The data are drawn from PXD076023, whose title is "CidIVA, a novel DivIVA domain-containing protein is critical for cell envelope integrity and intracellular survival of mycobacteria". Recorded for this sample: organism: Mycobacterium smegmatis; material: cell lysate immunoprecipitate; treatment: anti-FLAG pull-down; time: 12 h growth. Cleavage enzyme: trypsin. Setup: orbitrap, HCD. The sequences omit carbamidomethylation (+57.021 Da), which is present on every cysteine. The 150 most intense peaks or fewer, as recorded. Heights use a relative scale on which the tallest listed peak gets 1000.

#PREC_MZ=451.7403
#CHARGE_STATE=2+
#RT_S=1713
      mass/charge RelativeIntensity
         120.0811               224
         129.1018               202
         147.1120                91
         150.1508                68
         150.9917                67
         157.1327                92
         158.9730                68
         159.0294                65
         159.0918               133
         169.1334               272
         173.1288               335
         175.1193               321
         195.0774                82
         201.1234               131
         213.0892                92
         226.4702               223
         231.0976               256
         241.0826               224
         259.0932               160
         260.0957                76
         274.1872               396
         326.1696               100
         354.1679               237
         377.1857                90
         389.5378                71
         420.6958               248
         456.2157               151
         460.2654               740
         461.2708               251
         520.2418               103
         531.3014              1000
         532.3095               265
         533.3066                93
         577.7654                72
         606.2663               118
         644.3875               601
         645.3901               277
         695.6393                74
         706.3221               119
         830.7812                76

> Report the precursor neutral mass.
In daltons, 901.466, from (m/z − 1.00728) × 2.

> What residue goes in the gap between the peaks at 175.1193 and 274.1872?
The spacing of 99.0679 matches valine (V), whose residue mass is 99.0684.

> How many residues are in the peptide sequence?
The peptide is 7 residues long.

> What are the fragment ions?
159.0918 imm W, 175.1193 y1, 231.0976 a2, 241.0826 b2-H2O, 259.0932 b2, 274.1872 y2, 354.1679 b3-H2O, 460.2654 y3, 461.2708 y3+i, 531.3014 y4, 532.3095 y4+i, 644.3875 y5, 645.3901 y5+i

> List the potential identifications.
EELAWVR
ID confidence: 0.99